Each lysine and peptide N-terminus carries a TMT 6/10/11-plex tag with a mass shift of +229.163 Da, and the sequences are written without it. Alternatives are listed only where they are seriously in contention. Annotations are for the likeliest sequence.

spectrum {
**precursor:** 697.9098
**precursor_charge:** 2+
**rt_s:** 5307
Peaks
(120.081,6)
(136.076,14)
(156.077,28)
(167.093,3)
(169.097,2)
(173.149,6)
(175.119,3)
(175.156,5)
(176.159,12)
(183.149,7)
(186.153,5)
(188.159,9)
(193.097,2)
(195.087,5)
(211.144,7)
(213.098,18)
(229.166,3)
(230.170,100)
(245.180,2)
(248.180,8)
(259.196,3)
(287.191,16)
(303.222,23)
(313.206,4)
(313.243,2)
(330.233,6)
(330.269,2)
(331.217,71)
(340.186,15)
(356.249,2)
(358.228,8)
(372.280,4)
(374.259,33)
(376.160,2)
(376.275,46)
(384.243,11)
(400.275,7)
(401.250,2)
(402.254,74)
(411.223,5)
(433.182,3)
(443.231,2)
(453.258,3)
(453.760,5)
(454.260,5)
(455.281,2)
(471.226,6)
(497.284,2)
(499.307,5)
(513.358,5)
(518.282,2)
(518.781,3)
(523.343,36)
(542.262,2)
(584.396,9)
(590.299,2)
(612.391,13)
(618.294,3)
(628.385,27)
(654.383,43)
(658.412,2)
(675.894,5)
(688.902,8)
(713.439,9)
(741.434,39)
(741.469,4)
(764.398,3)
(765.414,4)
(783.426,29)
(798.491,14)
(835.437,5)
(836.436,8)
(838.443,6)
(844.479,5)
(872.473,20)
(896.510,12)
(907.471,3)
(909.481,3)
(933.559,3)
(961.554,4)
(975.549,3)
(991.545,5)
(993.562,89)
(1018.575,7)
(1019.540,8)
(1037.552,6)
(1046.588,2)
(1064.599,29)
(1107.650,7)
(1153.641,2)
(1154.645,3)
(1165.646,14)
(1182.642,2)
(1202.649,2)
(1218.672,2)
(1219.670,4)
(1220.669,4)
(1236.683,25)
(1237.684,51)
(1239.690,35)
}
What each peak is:
120.081: imm. F
169.097: int AP
183.149: int PL-CO
211.144: int PL
230.170: whole tag
303.222: a1
331.217: b1
340.186: int PLE
374.259: a2
376.275: y1
384.243: b2-H2O
402.254: b2
411.223: int APLE
471.226: int PLEM
497.284: y6++
499.307: b3
523.343: y2
584.396: a4
612.391: b4
618.294: int PLEMF
654.383: y3
688.902: p-H2O++
713.439: a5
741.434: b5
765.414: y4-H2O
783.426: y4
844.479: a6
872.473: b6
896.510: y5
975.549: y6-H2O
991.545: a7
993.562: y6
1019.540: b7
1046.588: y7-H2O
1064.599: y7
Putative IDs:
- TAPLEMFK: 0.99
PTMs: only the fixed ones
Monoisotopic mass: 1393.8045 Da
Cleavages seen: 7 of 7
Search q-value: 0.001
Source protein: Vacuolar protein sorting-associated protein 16B (Vps16B, Q9VAG4)
Residues: 120-127
Taxon: Drosophila melanogaster
Precursor neutral mass: 1393.805 Da
Stretches of unproven order: none

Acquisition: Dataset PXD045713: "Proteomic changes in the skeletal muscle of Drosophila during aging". Sample organism: Drosophila melanogaster. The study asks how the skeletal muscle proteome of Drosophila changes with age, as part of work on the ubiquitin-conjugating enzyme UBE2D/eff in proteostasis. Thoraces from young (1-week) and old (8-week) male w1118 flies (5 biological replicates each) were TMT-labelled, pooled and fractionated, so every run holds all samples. Proteolytic enzyme: trypsin. The peptide ions were fragmented by HCD; the mass spectrometer was Orbitrap Fusion.